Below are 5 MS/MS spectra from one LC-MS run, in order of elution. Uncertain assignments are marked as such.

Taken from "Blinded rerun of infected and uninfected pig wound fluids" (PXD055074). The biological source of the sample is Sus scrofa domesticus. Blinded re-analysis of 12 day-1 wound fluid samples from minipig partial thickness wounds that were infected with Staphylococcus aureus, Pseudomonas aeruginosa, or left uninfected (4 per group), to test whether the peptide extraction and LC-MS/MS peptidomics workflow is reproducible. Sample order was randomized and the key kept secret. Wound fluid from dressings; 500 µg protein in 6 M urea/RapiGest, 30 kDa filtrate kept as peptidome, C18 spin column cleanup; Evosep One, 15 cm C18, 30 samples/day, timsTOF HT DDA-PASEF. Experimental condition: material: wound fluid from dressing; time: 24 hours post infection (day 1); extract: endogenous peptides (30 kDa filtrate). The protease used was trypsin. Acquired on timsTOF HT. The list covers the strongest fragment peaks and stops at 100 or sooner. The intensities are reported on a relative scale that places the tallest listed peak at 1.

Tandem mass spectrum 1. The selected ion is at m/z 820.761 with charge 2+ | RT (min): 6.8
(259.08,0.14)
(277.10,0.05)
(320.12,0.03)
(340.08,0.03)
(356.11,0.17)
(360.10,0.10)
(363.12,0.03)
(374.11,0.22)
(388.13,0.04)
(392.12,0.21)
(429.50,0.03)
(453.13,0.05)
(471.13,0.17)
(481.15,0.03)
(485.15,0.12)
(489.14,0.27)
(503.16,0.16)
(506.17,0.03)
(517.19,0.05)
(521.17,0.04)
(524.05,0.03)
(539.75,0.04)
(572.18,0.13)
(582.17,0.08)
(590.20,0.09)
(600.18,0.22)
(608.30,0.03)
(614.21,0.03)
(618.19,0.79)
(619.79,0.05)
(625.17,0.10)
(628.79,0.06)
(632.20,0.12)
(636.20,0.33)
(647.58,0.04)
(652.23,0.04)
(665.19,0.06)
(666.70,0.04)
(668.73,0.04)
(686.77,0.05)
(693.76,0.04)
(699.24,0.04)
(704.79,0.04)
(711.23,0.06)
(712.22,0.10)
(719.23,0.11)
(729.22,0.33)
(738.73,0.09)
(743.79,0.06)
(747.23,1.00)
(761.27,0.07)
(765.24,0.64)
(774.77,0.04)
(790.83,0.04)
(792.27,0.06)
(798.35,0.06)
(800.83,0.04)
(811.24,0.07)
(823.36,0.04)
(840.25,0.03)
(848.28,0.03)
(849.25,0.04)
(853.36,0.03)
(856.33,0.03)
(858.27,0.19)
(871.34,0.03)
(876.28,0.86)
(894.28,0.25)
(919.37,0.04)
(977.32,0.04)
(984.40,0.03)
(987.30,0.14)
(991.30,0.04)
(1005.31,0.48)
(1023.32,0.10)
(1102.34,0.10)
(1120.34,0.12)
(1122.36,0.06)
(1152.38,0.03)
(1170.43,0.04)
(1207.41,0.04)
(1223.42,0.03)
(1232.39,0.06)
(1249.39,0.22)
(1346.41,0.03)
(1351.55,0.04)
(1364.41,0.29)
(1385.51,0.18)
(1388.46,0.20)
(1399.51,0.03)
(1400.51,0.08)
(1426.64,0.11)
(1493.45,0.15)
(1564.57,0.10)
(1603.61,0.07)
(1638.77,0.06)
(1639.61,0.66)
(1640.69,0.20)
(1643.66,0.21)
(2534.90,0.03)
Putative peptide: EDEDEEEEDEDEE
Match confidence: almost certain, 99%
Molecular formula: C61H85N13O40
Fragment annotation: {"b3-H2O": 356.11, "b3": 374.11, "y3": 392.12, "b4-H2O": 471.13, "b4": 489.14, "y4-H2O": 503.16, "y4": 521.17, "b5-H2O": 600.18, "b5": 618.19, "y5": 636.20, "a6": 719.23, "b6-H2O": 729.22, "b6": 747.23, "y6": 765.24, "a7": 848.28, "b7-H2O": 858.27, "b7": 876.28, "y7": 894.28, "a8": 977.32, "b8-H2O": 987.30, "b8": 1005.31, "y8": 1023.32, "b9-H2O": 1102.34, "b9": 1120.34, "y9": 1152.38, "b10": 1249.39, "b11-H2O": 1346.41, "b11": 1364.41, "b12": 1493.45}

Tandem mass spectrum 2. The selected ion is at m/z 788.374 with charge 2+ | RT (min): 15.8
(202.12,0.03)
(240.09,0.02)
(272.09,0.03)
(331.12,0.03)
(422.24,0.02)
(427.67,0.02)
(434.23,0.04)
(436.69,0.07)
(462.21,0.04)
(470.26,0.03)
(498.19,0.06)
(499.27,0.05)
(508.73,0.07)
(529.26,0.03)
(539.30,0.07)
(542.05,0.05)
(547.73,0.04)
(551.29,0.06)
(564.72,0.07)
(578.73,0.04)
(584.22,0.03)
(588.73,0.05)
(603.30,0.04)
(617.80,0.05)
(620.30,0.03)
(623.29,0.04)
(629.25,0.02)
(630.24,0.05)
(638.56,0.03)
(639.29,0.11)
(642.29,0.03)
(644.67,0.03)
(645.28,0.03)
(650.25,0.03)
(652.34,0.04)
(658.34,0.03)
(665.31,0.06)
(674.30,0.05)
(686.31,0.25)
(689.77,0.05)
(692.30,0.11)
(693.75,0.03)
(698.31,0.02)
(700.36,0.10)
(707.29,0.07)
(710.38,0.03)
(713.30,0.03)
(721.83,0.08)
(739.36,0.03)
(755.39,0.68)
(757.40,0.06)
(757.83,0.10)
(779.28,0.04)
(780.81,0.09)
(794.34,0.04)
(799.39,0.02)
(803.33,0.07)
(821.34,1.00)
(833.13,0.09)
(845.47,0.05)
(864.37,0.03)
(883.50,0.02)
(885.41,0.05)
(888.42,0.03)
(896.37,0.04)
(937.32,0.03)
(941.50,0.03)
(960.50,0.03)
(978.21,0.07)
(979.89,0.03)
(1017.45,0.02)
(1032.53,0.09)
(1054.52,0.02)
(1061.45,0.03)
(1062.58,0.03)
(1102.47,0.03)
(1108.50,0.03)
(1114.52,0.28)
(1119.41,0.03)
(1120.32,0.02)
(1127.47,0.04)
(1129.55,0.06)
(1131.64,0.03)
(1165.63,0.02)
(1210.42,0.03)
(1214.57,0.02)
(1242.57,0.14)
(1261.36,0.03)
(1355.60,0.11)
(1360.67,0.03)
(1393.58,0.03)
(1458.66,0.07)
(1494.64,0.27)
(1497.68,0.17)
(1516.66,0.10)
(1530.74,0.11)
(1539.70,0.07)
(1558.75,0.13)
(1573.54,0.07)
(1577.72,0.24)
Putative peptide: ERADGYEPPVQESV
Match confidence: almost certain, 99%
Molecular formula: C67H102N18O26
Fragment annotation: {"int. PPVQ": 422.24, "y4": 462.21, "y6": 658.34, "b6-H2O": 674.30, "b12++": 686.31, "b6": 692.30, "y7": 755.39, "b7-H2O": 803.33, "b7": 821.34, "b10": 1114.52, "a11": 1214.57, "b11": 1242.57, "b13": 1458.66}

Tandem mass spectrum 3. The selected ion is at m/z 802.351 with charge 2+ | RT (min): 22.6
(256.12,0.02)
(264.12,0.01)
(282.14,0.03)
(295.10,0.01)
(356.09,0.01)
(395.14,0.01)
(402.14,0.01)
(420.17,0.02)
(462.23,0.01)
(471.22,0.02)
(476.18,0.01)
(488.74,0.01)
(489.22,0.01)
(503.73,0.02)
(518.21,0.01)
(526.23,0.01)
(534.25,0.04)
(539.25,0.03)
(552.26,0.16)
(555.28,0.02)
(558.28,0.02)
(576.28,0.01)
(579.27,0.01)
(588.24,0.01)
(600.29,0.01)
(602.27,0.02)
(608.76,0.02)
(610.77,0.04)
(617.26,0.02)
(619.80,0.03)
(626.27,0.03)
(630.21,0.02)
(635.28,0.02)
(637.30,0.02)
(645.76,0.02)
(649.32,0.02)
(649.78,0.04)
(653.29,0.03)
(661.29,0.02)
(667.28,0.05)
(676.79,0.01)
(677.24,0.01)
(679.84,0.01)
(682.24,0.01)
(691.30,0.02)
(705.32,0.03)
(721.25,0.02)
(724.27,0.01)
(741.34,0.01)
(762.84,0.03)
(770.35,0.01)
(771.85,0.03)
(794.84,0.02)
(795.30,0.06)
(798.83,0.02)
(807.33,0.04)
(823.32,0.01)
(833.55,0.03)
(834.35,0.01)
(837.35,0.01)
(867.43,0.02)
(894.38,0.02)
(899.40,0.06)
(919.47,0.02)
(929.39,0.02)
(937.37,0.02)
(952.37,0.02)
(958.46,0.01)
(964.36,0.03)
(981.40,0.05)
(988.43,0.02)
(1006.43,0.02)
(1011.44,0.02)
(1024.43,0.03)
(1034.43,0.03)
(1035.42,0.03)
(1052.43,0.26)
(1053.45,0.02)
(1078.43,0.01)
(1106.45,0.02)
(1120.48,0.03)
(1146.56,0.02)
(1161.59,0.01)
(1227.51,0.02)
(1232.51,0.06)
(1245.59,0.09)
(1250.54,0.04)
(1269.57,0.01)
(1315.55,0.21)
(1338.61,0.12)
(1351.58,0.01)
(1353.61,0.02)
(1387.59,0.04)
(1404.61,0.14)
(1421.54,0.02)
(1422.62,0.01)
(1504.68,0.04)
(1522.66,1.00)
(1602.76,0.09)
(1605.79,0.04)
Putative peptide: SAVGFNEM(ox)EAPTTAY
Match confidence: almost certain, 99%
Molecular formula: C69H102N16O26S
Fragment annotation: {"b5": 462.23, "y5-H2O": 534.25, "y5": 552.26, "b6-H2O": 558.28, "b6": 576.28, "b7": 705.32, "prec-CH4SO++": 770.35, "b8-H2O": 834.35, "y8": 899.40, "b9-NH3": 964.36, "b9": 981.40, "b10-CH4SO": 988.43, "b10-H2O": 1034.43, "b10-NH3": 1035.42, "b10": 1052.43, "b12-H2O": 1232.51, "b12": 1250.54, "b13": 1351.58, "b14-H2O": 1404.61, "b14": 1422.62}

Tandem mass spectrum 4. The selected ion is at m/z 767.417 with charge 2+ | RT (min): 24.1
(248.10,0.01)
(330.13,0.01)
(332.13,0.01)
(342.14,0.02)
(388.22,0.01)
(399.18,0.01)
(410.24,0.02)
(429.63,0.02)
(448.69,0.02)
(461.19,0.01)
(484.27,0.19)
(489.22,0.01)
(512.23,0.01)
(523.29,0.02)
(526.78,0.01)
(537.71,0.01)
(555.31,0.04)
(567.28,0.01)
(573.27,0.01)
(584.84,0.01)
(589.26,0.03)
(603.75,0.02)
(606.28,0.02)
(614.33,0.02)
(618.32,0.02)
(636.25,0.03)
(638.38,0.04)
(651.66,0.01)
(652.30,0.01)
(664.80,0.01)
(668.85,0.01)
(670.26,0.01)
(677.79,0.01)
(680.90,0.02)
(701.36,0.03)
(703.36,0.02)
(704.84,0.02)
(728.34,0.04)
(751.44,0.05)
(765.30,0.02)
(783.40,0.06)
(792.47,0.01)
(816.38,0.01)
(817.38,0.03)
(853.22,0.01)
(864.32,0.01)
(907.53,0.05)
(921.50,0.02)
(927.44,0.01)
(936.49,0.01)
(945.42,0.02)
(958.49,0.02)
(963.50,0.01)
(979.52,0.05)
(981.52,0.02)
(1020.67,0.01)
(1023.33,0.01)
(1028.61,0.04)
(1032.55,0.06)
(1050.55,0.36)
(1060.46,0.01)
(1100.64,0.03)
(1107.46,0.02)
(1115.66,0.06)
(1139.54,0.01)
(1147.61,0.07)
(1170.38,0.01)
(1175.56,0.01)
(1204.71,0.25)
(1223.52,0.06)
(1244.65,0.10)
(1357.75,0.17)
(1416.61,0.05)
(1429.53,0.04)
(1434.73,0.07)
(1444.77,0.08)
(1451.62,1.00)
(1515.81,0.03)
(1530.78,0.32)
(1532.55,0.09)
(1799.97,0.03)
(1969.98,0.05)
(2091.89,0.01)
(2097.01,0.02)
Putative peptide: EEAPSLRPVAPPISA
Match confidence: almost certain, 99%
Molecular formula: C68H112N18O22
Fragment annotation: {"b3": 330.13, "y5": 484.27, "y6": 555.31, "b12-NH3++": 614.33, "y13++": 638.38, "y8": 751.44, "b7": 783.40, "y9": 907.53, "b9": 979.52, "b10-H2O": 1032.55, "b10": 1050.55, "b11": 1147.61, "y12": 1204.71, "b12": 1244.65, "b13": 1357.75, "b14": 1444.77}

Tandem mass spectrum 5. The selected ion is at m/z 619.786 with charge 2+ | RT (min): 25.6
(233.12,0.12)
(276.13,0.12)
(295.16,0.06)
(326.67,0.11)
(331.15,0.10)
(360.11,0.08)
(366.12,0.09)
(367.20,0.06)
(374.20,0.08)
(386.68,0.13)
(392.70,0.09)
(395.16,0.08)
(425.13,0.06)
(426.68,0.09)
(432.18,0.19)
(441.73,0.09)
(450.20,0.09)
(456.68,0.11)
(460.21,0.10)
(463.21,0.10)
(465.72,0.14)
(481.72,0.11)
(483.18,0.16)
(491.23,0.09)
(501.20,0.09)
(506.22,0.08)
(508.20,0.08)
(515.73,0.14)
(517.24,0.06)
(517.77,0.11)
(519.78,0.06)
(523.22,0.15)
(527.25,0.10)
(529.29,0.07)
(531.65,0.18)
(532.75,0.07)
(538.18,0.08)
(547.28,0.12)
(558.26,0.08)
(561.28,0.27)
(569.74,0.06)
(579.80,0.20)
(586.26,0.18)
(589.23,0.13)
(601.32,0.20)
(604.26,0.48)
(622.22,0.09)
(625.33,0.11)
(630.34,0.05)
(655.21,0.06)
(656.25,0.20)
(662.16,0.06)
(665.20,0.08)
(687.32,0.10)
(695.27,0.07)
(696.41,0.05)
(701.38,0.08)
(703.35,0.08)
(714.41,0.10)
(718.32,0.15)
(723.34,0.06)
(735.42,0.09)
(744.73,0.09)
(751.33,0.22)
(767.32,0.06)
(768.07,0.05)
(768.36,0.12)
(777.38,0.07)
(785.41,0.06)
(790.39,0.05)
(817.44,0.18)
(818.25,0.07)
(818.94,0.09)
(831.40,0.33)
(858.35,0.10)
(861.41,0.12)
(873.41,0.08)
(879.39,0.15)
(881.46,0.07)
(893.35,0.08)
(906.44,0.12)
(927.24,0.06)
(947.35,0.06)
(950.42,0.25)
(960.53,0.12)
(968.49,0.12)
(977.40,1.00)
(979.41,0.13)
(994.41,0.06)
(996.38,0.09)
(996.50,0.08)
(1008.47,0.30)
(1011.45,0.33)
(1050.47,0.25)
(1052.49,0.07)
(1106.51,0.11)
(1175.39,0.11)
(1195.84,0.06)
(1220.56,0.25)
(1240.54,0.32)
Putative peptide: VQPYLDDFQN
Match confidence: about even, 55%
Fragment annotation: {"y4": 523.22, "y6": 751.33, "b7": 831.40, "y8-NH3": 994.41, "y8": 1011.45, "b9": 1106.51}